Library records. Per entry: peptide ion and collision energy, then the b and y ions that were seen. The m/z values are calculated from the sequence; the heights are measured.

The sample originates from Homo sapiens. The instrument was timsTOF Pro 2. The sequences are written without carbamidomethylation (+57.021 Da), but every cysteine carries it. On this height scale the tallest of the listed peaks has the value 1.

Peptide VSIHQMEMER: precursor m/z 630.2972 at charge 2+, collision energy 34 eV
695.285 (1.000) <y5>; 823.344 (0.831) <y6>; 435.202 (0.503) <y3>; 564.245 (0.395) <y4>;
437.251 (0.348) <b4>; 565.309 (0.328) <b5>; 1073.487 (0.304) <y8>; 960.403 (0.270) <y7>;
1160.519 (0.236) <y9>; 825.392 (0.206) <b7>

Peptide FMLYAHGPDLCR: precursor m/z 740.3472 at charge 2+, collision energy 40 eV
717.335 (1.000) <y6>; 279.116 (0.701) <b2>; 392.200 (0.650) <b3>; 626.301 (0.611) <b5>;
1088.494 (0.611) <y9>; 763.360 (0.573) <b6>; 1201.578 (0.446) <y10>; 854.394 (0.414) <y7>;
925.431 (0.388) <y8>; 1032.461 (0.325) <b9>; 448.234 (0.198) <y3>

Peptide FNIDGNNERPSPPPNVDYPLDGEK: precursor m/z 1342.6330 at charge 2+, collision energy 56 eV
1343.648 (1.000) <y12>; 904.380 (0.823) <b8>; 658.341 (0.788) <y6>; 821.404 (0.513) <y7>;
1440.701 (0.381) <y13>; 1244.565 (0.336) <b11>; 1341.618 (0.106) <b12>

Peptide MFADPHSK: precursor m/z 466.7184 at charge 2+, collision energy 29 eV
654.321 (1.000) <y6>; 371.204 (0.966) <y3>; 468.257 (0.779) <y4>; 583.283 (0.361) <y5>;
801.389 (0.135) <y7>

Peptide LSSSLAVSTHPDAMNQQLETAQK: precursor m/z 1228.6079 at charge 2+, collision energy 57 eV
559.309 (1.000) <b6>; 689.383 (0.922) <y6>; 576.299 (0.815) <y5>; 983.516 (0.612) <b10>;
658.377 (0.505) <b7>; 1195.595 (0.107) <b12>

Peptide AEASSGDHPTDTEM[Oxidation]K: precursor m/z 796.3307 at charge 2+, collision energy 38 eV
446.188 (1.000) <b5>; 359.156 (0.820) <b4>; 837.366 (0.604) <y7>; 1320.537 (0.576) <y12>;
524.238 (0.568) <y4>; 618.237 (0.288) <b7>; 755.295 (0.288) <b8>; 1146.473 (0.288) <y10>;
1089.452 (0.281) <y9>; 1068.423 (0.245) <b11>; 1298.513 (0.209) <b13>

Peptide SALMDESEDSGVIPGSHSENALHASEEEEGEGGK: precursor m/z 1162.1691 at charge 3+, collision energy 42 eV
1132.507 (1.000) <y22(2+)>; 1075.965 (0.587) <y21(2+)>; 1027.438 (0.551) <y20(2+)>; 955.412 (0.510) <y18(2+)>;
1050.422 (0.500) <y10>; 1334.578 (0.398) <b13>; 1575.684 (0.367) <b16>; 1221.494 (0.342) <b12>

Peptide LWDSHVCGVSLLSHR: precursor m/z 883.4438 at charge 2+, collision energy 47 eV
868.500 (1.000) <y8>; 1028.531 (0.972) <y9>; 399.210 (0.667) <y3>; 1454.710 (0.559) <b13>;
738.357 (0.508) <b6>; 712.410 (0.480) <y6>; 1141.510 (0.463) <b10>; 639.289 (0.446) <b5>;
512.294 (0.441) <y4>; 898.388 (0.384) <b7>; 625.378 (0.373) <y5>; 415.198 (0.333) <b3>;
1351.690 (0.328) <y12>; 1127.599 (0.322) <y10>; 811.478 (0.311) <y7>; 1264.658 (0.277) <y11>

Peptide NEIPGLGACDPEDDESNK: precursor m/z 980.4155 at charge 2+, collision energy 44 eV
1336.496 (1.000) <y12>; 752.394 (0.909) <b8>; 933.380 (0.849) <y8>; 707.284 (0.798) <y6>;
624.335 (0.768) <b6>; 1603.654 (0.737) <y15>; 912.424 (0.505) <b9>; 1208.437 (0.424) <y10>

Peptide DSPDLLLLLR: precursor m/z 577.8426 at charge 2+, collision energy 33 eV
627.455 (1.000) <y5>; 855.566 (0.532) <y7>; 514.371 (0.473) <y4>; 401.287 (0.430) <y3>;
740.539 (0.333) <y6>; 528.230 (0.285) <b5>; 952.619 (0.183) <y8>; 415.146 (0.123) <b4>;
754.398 (0.106) <b7>; 641.314 (0.092) <b6>; 1039.651 (0.086) <y9>